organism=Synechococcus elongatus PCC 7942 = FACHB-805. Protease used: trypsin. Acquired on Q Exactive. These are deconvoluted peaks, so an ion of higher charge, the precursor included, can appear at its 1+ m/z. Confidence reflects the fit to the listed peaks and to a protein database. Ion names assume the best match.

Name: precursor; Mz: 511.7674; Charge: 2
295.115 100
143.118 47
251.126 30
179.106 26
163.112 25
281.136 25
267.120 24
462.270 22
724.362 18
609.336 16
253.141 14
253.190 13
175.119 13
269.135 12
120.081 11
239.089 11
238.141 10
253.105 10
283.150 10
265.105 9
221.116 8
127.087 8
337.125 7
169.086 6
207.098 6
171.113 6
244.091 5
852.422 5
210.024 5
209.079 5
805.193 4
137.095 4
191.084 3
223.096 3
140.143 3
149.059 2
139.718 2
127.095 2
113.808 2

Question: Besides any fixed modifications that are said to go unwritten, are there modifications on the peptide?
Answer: None.

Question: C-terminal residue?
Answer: Arginine, symbol R.

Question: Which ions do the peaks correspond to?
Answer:
120.08: immonium F
143.12: a2
171.11: b2
175.12: y1
462.27: y4
609.34: y5
724.36: y6
852.42: y7

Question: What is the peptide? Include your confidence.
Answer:
  GLQDFSISR, 99%

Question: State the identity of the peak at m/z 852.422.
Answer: The peak at m/z 852.422 is assigned to y7, which represents the last 7 residues (QDFSISR), charge 1+.

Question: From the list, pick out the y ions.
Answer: y1, y4, y5, y6 and y7.

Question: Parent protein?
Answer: Methionine--tRNA ligase (metG, Q31P47), residues 199 to 207.